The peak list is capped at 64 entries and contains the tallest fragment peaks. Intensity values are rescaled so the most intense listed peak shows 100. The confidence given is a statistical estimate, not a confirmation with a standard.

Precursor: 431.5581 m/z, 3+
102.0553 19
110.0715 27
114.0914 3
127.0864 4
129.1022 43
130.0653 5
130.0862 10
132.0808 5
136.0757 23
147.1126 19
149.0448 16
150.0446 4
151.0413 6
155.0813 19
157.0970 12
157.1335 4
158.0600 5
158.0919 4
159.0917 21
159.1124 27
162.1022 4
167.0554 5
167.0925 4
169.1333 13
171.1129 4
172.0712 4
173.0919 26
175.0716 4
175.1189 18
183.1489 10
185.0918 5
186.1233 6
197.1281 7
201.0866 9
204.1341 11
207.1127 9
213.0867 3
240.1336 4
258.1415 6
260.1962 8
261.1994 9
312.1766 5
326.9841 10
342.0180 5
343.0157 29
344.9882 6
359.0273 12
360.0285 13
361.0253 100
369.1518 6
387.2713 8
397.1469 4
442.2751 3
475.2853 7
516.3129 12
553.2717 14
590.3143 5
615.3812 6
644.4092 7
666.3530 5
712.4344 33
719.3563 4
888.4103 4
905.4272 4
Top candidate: SPDSGHPVELVR (99%)
Modifications: none | Formula: C55H89N17O19 | Matched intensity: 19% | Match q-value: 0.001 | Source protein: Methionine--tRNA ligase (metG, A0A0B6AGZ0) | Location: 157-168 | Precursor neutral mass: 1291.652 Da | Stretches of unproven order: S1-P2, D3-H6, L10-V11
Peak annotations:
m/z 102.0553: imm(E)
m/z 110.0715: imm(H)
m/z 157.0970: a(2)
m/z 158.0919: y(1)-NH3
m/z 175.1189: y(1)
m/z 185.0918: b(2)
m/z 387.2713: y(3)
m/z 516.3129: y(4)
m/z 615.3812: y(5)
m/z 712.4344: y(6)

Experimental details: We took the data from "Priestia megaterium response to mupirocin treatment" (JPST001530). This sample is of Priestia megaterium NBRC 15308 = ATCC 14581 origin. Conditions of this sample: strain: NBRC 15308 (ATCC 14581). The protein sample was treated with trypsin for digestion. Acquisition instrument: Q Exactive.